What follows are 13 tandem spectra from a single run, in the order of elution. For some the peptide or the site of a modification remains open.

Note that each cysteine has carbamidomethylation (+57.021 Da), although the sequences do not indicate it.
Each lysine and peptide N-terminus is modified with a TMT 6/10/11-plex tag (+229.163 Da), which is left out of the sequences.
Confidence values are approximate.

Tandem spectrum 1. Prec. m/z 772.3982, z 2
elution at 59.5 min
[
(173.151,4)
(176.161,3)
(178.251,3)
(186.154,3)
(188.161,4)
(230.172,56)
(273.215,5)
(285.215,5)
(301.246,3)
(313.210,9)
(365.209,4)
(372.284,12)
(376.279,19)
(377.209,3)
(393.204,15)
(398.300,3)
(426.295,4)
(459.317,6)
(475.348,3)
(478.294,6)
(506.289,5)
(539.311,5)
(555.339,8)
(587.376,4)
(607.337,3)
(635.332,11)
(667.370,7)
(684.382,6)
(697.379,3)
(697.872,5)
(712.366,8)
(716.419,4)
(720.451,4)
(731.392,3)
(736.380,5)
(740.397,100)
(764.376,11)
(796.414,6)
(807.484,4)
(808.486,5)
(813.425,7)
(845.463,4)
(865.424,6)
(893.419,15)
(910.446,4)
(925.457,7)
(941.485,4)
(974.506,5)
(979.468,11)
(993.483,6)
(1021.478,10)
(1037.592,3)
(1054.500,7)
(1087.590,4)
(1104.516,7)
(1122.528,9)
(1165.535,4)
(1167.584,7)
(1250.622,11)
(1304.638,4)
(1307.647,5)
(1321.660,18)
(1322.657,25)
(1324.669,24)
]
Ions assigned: 376.279 -> y1; 539.311 -> y2; 667.370 -> y3; 796.414 -> y4; 925.457 -> y5; 1054.500 -> y6; 1167.584 -> y7; 377.209 -> b1; 426.295 -> b2-CH4SO; 555.339 -> b3-CH4SO; 684.382 -> b4-CH4SO; 813.425 -> b5-CH4SO; 941.485 -> b6-CH4SO; 1104.516 -> b7-CH4SO; 740.397 -> parent-CH4SO++; 230.172 -> intact tag
Match: M[Oxidation]IEEEQM[Dioxidation]K (low, 40%)
Measured neutral mass: 1542.782 Da

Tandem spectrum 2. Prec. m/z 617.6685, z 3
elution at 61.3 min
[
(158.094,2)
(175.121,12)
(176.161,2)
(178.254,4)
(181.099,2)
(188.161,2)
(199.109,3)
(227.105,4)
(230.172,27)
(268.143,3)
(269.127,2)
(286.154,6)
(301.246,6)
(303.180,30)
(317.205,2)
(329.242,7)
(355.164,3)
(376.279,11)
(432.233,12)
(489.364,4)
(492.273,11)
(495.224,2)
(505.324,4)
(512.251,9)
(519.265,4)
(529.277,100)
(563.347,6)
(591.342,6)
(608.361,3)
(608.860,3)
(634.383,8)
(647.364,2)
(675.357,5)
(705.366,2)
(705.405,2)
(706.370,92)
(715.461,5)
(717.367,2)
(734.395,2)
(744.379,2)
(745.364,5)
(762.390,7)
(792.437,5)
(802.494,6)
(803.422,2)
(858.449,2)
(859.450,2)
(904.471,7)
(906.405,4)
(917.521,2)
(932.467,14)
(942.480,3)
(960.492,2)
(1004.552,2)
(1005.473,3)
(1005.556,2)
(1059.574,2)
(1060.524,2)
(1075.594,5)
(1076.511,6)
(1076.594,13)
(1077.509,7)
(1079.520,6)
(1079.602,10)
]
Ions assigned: 376.279 -> y1; 505.324 -> y2; 705.405 -> y4; 792.437 -> y5; 675.357 -> b5; 762.390 -> b6; 859.450 -> b7; 960.492 -> b8; 744.379 -> b6-H2O; 942.480 -> b8-H2O; 647.364 -> a5; 734.395 -> a6; 230.172 -> intact tag
Match: GTTGESPTVSAEEK (high, 90%)
Formula: C72[13C]8H133N17[15N]2O30
Mass error: +8.7 ppm
Explained intensity: 14%
Taxon: Desulfitobacterium hafniense
Measured neutral mass: 1849.984 Da
Peptide ends: one end was not made by the enzyme
Order taken from the database: G1-E5, A11-E12

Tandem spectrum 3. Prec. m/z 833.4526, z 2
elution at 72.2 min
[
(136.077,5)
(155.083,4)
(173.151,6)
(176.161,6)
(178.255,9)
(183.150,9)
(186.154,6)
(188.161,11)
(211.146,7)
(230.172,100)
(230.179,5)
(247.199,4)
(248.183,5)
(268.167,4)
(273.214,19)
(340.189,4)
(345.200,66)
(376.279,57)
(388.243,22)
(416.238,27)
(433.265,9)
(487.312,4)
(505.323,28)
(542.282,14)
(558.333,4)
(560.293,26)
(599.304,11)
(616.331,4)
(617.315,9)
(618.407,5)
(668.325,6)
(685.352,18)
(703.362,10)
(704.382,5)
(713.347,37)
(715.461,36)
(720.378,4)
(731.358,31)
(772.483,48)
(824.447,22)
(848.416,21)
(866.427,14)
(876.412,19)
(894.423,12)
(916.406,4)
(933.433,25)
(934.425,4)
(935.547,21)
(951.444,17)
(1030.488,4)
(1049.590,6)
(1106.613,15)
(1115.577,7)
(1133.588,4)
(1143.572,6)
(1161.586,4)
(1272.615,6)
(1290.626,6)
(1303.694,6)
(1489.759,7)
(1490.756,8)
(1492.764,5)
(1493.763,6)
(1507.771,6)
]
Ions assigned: no assignments
Match: no confident match
Measured neutral mass: 1664.891 Da

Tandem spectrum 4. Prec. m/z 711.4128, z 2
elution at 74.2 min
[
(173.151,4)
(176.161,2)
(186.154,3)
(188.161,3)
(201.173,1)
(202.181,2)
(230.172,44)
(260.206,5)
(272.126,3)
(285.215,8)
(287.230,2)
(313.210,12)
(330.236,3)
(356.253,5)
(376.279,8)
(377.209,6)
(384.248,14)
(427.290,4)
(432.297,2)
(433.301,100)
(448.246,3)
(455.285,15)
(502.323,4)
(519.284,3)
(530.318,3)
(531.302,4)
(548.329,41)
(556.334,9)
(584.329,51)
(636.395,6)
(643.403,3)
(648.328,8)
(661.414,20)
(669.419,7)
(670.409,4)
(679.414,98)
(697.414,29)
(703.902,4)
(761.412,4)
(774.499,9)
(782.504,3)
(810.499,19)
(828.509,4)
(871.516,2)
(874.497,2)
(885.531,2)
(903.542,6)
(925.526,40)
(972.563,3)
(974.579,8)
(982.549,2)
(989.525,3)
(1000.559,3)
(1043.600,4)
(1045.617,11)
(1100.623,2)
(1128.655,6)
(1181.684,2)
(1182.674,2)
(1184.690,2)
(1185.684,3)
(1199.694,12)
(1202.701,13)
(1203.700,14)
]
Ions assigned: 376.279 -> y1; 433.301 -> y2; 548.329 -> y3; 661.414 -> y4; 774.499 -> y5; 903.542 -> y6; 974.579 -> y7; 1045.617 -> y8; 377.209 -> b1; 448.246 -> b2; 519.284 -> b3; 648.328 -> b4; 761.412 -> b5; 874.497 -> b6; 989.525 -> b7; 530.318 -> y3-H2O; 531.302 -> y3-NH3; 643.403 -> y4-H2O; 885.531 -> y6-H2O; 384.248 -> b2-CH4SO; 455.285 -> b3-CH4SO; 584.329 -> b4-CH4SO; 697.414 -> b5-CH4SO; 810.499 -> b6-CH4SO; 925.526 -> b7-CH4SO; 982.549 -> b8-CH4SO; 679.414 -> parent-CH4SO++; 272.126 -> int AAE; 230.172 -> intact tag
Match: M[Oxidation]AAEILN[Deamidated]GK (very high, 99%)
Formula: C56[13C]8H110N12[15N]2O19S
Mass error: +7.7 ppm
Explained intensity: 77%
Taxon: Desulfitobacterium hafniense
Measured neutral mass: 1420.811 Da
Order taken from the database: none

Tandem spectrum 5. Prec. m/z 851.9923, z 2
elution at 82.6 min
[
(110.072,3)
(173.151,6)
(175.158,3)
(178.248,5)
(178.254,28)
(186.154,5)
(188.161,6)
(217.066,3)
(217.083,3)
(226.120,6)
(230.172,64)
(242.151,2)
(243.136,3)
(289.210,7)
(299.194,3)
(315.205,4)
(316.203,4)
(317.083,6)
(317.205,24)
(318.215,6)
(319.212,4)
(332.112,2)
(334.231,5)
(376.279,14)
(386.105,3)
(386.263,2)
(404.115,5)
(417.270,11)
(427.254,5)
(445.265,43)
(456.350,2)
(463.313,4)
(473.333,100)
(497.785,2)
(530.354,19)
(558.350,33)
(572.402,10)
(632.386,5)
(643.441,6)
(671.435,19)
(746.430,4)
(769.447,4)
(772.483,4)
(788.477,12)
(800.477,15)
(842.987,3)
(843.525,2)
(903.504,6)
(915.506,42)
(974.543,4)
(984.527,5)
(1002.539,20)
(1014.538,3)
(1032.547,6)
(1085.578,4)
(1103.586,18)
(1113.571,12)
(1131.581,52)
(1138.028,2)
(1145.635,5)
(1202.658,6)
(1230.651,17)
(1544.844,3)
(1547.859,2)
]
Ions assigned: 376.279 -> y1; 473.333 -> y2; 572.402 -> y3; 788.477 -> y5; 903.504 -> y6; 1032.547 -> y7; 1145.635 -> y8; 317.205 -> b1; 445.265 -> b2; 558.350 -> b3; 671.435 -> b4; 800.477 -> b5; 915.506 -> b6; 1002.539 -> b7; 1131.581 -> b8; 1230.651 -> b9; 1014.538 -> y7-H2O; 427.254 -> b2-H2O; 984.527 -> b7-H2O; 1113.571 -> b8-H2O; 289.210 -> a1; 417.270 -> a2; 530.354 -> a3; 643.441 -> a4; 772.483 -> a5; 974.543 -> a7; 1103.586 -> a8; 1202.658 -> a9; 842.987 -> parent-H2O++; 217.083 -> int SE; 242.151 -> int QL; 243.136 -> int LE; 332.112 -> int EDS; 230.172 -> intact tag
Match: SQLLEDSEVPK (very high, 99%)
Formula: C69[13C]8H129N15[15N]2O25
Mass error: +8.6 ppm
Explained intensity: 81%
Taxon: Desulfitobacterium hafniense
Measured neutral mass: 1701.970 Da
Peptide ends: one end was not made by the enzyme
Order taken from the database: none

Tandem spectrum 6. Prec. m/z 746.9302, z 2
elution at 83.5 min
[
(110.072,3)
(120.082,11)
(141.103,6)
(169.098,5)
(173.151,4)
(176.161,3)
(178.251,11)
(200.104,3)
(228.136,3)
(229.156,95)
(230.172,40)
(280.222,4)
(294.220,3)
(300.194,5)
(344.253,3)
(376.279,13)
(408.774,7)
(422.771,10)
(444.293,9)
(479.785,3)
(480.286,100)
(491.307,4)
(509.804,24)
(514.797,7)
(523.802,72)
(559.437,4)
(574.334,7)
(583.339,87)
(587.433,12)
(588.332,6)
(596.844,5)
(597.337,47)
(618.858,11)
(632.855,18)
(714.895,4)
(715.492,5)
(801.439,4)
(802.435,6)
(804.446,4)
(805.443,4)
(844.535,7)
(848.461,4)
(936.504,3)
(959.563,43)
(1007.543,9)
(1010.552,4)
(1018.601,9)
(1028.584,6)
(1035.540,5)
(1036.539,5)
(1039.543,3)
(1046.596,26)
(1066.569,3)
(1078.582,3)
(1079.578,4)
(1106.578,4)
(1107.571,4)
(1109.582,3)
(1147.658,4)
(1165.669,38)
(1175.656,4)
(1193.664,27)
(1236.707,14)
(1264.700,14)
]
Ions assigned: 229.156 -> y2; 300.194 -> y3; 587.433 -> b1; 715.492 -> b2; 844.535 -> b3; 959.563 -> b4; 480.286 -> b4++; 1046.596 -> b5; 523.802 -> b5++; 1193.664 -> b6; 597.337 -> b6++; 1264.700 -> b7; 632.855 -> b7++; 1028.584 -> b5-H2O; 514.797 -> b5-H2O++; 1175.656 -> b6-H2O; 588.332 -> b6-H2O++; 559.437 -> a1; 1018.601 -> a5; 1165.669 -> a6; 1236.707 -> a7; 141.103 -> int AP-CO; 169.098 -> int AP; 120.082 -> imm F; 230.172 -> intact tag
Match: KQEDSFAPL (very high, 99%)
Formula: C62[13C]8H111N13[15N]2O20
Mass error: +8.0 ppm
Explained intensity: 68%
Taxon: Desulfitobacterium hafniense
Measured neutral mass: 1491.846 Da
Peptide ends: one end was not made by the enzyme
Order taken from the database: P8-L9

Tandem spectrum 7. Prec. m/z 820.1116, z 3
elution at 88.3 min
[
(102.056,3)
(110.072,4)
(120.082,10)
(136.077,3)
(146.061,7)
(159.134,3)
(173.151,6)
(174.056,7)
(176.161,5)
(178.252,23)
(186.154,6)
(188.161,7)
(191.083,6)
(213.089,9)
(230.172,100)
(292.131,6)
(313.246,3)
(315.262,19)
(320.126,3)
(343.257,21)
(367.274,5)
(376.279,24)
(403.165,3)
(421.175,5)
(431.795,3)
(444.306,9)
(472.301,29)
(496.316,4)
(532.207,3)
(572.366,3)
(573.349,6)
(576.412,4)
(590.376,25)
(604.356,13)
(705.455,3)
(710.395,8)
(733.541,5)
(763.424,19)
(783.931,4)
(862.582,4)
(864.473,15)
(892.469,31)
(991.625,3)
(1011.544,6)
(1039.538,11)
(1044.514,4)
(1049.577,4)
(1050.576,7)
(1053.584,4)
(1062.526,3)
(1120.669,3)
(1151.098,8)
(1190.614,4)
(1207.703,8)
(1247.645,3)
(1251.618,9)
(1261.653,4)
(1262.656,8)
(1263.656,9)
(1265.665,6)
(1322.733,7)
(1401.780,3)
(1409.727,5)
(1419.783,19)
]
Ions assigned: 376.279 -> y1; 733.541 -> y2; 367.274 -> y2++; 862.582 -> y3; 431.795 -> y3++; 991.625 -> y4; 496.316 -> y4++; 1120.669 -> y5; 1207.703 -> y6; 604.356 -> y6++; 1322.733 -> y7; 1419.783 -> y8; 710.395 -> y8++; 783.931 -> y9++; 343.257 -> b1; 472.301 -> b2; 573.349 -> b3; 763.424 -> b4; 892.469 -> b5; 1039.538 -> b6; 1251.618 -> b8; 1401.780 -> y8-H2O; 315.262 -> a1; 444.306 -> a2; 864.473 -> a5; 1011.544 -> a6; 213.089 -> int PD; 292.131 -> int TW[Trp->Kynurenin]; 320.126 -> int W[Trp->Kynurenin]E; 403.165 -> int ETW[Trp->Kynurenin]-H2O; 421.175 -> int ETW[Trp->Kynurenin]; 102.056 -> imm E; 120.082 -> imm F; 230.172 -> intact tag
Match: IETW[Trp->Kynurenin]EFPDSEEEKK (high, 90%)
Formula: C102[13C]12H175N20[15N]3O36
Mass error: +10.0 ppm
Explained intensity: 70%
Taxon: Desulfitobacterium hafniense
Measured neutral mass: 2457.313 Da
Order taken from the database: none

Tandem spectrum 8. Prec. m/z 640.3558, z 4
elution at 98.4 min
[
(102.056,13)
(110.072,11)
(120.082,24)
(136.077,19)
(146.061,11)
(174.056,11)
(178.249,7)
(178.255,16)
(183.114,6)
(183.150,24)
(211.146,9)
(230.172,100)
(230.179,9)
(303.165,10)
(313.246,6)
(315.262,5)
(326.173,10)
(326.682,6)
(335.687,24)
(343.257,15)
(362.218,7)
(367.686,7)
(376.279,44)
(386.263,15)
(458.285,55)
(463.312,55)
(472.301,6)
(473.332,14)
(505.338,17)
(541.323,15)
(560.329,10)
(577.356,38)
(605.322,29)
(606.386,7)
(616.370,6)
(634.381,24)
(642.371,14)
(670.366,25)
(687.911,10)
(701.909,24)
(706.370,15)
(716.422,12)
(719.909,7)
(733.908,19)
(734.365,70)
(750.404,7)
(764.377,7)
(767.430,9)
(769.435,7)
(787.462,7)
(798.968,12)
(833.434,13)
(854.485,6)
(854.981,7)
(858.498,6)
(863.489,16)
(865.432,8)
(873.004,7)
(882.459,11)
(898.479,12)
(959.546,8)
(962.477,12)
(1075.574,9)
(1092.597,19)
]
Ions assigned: 376.279 -> y1; 463.312 -> y2; 577.356 -> y3; 767.430 -> y4; 882.459 -> y5; 1092.597 -> y7; 798.968 -> y9++; 863.489 -> y10++; 343.257 -> b1; 458.285 -> b2; 605.322 -> b3; 734.365 -> b4; 833.434 -> b5; 962.477 -> b6; 733.908 -> b8++; 560.329 -> y3-NH3; 750.404 -> y4-NH3; 865.432 -> y5-NH3; 1075.574 -> y7-NH3; 716.422 -> y8-H2O++; 854.485 -> y10-H2O++; 854.981 -> y10-NH3++; 541.323 -> b3-CH4SO; 670.366 -> b4-CH4SO; 769.435 -> b5-CH4SO; 898.479 -> b6-CH4SO; 315.262 -> a1; 706.370 -> a4; 183.150 -> int PI-CO; 211.146 -> int PI; 326.173 -> int PID; 505.338 -> int FK; 616.370 -> int EFK-H2O; 634.381 -> int EFK; 102.056 -> imm E; 120.082 -> imm F; 230.172 -> intact tag
Match: LDM[Oxidation]EVEFKPIDW[Trp->Kynurenin]NSK (high, 90%)
Formula: C107[13C]12H187N22[15N]3O34S
Mass error: +9.1 ppm
Explained intensity: 74%
Taxon: Desulfitobacterium hafniense
Measured neutral mass: 2557.394 Da
Order taken from the database: F7-K8, P9-I10

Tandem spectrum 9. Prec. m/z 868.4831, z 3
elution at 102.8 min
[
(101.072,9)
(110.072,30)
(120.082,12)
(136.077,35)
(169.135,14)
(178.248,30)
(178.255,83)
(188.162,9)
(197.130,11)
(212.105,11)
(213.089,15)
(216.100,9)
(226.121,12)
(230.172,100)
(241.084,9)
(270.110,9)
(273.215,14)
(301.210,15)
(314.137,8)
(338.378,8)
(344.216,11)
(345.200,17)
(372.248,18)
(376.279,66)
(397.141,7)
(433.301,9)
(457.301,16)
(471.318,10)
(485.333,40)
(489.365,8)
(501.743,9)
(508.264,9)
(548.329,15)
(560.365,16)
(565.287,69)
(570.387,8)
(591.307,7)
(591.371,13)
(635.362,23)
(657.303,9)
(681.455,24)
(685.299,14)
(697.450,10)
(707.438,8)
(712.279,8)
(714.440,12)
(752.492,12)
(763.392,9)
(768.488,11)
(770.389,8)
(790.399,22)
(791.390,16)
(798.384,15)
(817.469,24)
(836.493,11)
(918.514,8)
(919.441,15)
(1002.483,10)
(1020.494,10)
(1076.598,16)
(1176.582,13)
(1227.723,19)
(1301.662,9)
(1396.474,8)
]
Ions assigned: 376.279 -> y1; 433.301 -> y2; 591.371 -> y4; 1076.598 -> y9; 301.210 -> b1; 372.248 -> b2; 485.333 -> b3; 697.450 -> b5; 768.488 -> b6; 1301.662 -> b11; 273.215 -> a1; 101.072 -> imm Q; 230.172 -> intact tag
Match: AAIP[Oxidation]VAM[Oxidation]DGVDLIGQAQTGTGK (very low, 30%)
Measured neutral mass: 2602.427 Da

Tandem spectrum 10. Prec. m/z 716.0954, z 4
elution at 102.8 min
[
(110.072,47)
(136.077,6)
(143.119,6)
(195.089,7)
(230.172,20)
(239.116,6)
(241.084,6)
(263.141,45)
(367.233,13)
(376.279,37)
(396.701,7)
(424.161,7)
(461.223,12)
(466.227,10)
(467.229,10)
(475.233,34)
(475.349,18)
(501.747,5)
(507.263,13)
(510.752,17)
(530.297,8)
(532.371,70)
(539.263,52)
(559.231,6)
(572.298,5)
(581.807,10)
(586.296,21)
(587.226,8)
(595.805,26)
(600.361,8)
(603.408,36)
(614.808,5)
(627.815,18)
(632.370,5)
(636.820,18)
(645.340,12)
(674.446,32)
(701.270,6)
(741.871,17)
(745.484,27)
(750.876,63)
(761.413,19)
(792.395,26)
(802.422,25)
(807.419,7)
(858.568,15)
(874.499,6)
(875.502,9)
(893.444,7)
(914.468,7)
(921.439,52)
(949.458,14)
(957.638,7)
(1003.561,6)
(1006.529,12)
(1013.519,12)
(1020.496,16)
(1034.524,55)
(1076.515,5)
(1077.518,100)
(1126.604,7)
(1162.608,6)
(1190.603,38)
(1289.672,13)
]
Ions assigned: 263.141 -> y2; 367.233 -> b1; 530.297 -> b2; 792.395 -> b4; 396.701 -> b4++; 921.439 -> b5; 461.223 -> b5++; 1034.524 -> b6; 586.296 -> b7++; 636.820 -> b8++; 750.876 -> b10++; 807.419 -> b11++; 914.468 -> b13++; 627.815 -> b8-H2O++; 741.871 -> b10-H2O++; 893.444 -> a5; 1006.529 -> a6; 467.229 -> int HTID; 110.072 -> imm H; 136.077 -> imm Y; 230.172 -> intact tag
Match: HYFDEIHTIDIVDANGGDHGYPF (very high, 99%)
Formula: C128[13C]4H182N31[15N]O40
Mass error: +8.0 ppm
Explained intensity: 38%
Taxon: Desulfitobacterium hafniense
Measured neutral mass: 2860.352 Da
Peptide ends: one end was not made by the enzyme
Order taken from the database: F3-D4, I9-D10, V12-D13, A14-Y21, P22-F23

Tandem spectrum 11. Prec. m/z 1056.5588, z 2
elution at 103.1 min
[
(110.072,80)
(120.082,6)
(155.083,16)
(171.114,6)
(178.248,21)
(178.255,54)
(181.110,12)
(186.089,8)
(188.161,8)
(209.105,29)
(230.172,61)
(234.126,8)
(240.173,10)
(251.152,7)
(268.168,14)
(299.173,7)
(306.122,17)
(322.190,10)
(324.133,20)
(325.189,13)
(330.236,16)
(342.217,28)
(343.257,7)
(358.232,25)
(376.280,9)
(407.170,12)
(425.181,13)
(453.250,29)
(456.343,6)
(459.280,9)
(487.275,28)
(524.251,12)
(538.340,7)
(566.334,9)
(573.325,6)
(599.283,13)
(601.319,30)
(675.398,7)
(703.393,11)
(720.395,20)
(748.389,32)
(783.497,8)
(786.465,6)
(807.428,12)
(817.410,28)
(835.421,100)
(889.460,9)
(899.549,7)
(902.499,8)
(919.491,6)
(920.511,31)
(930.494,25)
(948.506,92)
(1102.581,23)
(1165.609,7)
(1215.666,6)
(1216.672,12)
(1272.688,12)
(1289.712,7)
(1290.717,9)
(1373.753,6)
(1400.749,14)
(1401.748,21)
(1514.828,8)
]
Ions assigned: 599.283 -> y6; 358.232 -> b1; 487.275 -> b2; 601.319 -> b3; 748.389 -> b4; 835.421 -> b5; 948.506 -> b6; 1102.581 -> b8; 1215.666 -> b9; 1272.688 -> b10; 1400.749 -> b11; 817.410 -> b5-H2O; 930.494 -> b6-H2O; 330.236 -> a1; 459.280 -> a2; 573.325 -> a3; 720.395 -> a4; 807.428 -> a5; 920.511 -> a6; 155.083 -> int PG; 171.114 -> int GL; 181.110 -> int HA-CO; 186.089 -> int GQ; 209.105 -> int HA; 251.152 -> int IH; 268.168 -> int LPG; 299.173 -> int LGQ; 322.190 -> int IHA; 324.133 -> int HAD; 325.189 -> int PGLG; 425.181 -> int HADT; 453.250 -> int PGLGQ; 566.334 -> int PGLGQI; 110.072 -> imm H; 120.082 -> imm F; 230.172 -> intact tag; 1401.748 -> b11 isotope
Match: QENFSLPGLGQIHADTVG (very high, 99%)
Formula: C90[13C]4H147N24[15N]O30
Mass error: +8.5 ppm
Explained intensity: 74%
Taxon: Desulfitobacterium hafniense
Measured neutral mass: 2111.103 Da
Peptide ends: one end was not made by the enzyme
Order taken from the database: P7-G8, H13-G18

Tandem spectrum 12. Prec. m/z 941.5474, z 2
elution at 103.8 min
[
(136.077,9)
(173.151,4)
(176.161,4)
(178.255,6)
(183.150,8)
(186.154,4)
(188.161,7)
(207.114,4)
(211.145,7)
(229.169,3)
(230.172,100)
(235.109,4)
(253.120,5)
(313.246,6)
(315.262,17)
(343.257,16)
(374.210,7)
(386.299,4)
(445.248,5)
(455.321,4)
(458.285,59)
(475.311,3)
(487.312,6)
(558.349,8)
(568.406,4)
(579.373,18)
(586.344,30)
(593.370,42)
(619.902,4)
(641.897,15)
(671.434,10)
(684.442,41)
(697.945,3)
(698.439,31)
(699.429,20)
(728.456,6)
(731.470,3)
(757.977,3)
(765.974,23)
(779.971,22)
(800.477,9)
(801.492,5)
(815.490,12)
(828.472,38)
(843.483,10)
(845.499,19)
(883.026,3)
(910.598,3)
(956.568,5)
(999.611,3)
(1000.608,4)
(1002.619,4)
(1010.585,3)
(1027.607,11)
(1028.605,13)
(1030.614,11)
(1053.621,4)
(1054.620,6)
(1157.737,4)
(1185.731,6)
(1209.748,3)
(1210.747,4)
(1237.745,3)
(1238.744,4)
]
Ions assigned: 253.120 -> y2; 1054.620 -> y7; 343.257 -> b1; 458.285 -> b2; 586.344 -> b3; 699.429 -> b4; 828.472 -> b5; 1185.731 -> b6; 593.370 -> b6++; 641.897 -> b7++; 698.439 -> b8++; 779.971 -> b9++; 815.490 -> b10++; 235.109 -> y2-H2O; 315.262 -> a1; 558.349 -> a3; 671.434 -> a4; 800.477 -> a5; 1157.737 -> a6; 183.150 -> int PI-CO; 211.145 -> int PI; 374.210 -> int PIY; 445.248 -> int PIYA; 455.321 -> int KP; 487.312 -> int EK; 568.406 -> int KPI; 728.456 -> int QLEK; 731.470 -> int KPIY; 136.077 -> imm Y; 230.172 -> intact tag
Match: IDQLEKPIYAYA (very high, 99%)
Formula: C83[13C]8H142N16[15N]2O24
Mass error: +7.9 ppm
Explained intensity: 67%
Taxon: Desulfitobacterium hafniense
Measured neutral mass: 1881.080 Da
Peptide ends: one end was not made by the enzyme
Order taken from the database: Y11-A12

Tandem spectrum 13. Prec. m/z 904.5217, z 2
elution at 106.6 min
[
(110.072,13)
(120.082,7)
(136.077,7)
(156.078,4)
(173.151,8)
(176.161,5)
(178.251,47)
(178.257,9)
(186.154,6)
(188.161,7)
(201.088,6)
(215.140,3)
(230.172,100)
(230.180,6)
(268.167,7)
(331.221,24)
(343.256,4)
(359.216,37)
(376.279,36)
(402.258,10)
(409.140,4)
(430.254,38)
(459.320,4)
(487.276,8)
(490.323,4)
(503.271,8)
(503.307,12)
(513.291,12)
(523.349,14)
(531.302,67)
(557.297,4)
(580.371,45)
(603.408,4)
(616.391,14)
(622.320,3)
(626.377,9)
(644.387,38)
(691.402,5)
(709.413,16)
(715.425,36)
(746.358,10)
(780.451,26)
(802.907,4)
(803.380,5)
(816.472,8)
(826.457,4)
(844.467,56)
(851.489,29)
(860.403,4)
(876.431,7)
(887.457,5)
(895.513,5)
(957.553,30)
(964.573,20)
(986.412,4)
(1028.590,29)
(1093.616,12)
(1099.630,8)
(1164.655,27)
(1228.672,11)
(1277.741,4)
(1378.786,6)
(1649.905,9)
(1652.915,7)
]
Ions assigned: 376.279 -> y1; 523.349 -> y2; 580.371 -> y3; 709.413 -> y4; 780.451 -> y5; 851.489 -> y6; 964.573 -> y7; 1093.616 -> y8; 1164.655 -> y9; 1277.741 -> y10; 1378.786 -> y11; 359.216 -> b1; 430.254 -> b2; 531.302 -> b3; 644.387 -> b4; 715.425 -> b5; 844.467 -> b6; 957.553 -> b7; 1028.590 -> b8; 1099.630 -> b9; 1228.672 -> b10; 691.402 -> y4-H2O; 513.291 -> b3-H2O; 626.377 -> b4-H2O; 826.457 -> b6-H2O; 331.221 -> a1; 402.258 -> a2; 503.307 -> a3; 616.391 -> a4; 816.472 -> a6; 895.513 -> parent-H2O++; 201.088 -> int AE; 215.140 -> int TI; 120.082 -> imm F; 230.172 -> intact tag
Match: EATIAELAAQ[Deamidated]GFK (very high, 99%)
Formula: C76[13C]8H136N16[15N]2O25
Mass error: +8.6 ppm
Explained intensity: 79%
Taxon: Desulfitobacterium hafniense
Measured neutral mass: 1807.029 Da
Order taken from the database: none

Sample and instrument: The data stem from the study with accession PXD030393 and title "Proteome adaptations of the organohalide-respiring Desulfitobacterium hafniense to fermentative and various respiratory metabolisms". The sample originates from Desulfitobacterium hafniense DCB-2. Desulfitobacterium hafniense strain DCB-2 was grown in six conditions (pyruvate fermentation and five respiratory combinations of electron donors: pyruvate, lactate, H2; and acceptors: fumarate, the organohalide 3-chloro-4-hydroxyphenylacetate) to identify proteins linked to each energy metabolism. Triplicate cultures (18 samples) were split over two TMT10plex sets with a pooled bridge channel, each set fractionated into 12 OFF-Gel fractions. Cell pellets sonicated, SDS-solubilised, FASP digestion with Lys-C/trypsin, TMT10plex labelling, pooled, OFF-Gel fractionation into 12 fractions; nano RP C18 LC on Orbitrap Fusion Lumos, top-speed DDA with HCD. The peptides result from digestion with trypsin. Tandem mass spectra were obtained on Orbitrap Fusion Lumos by means of HCD fragmentation.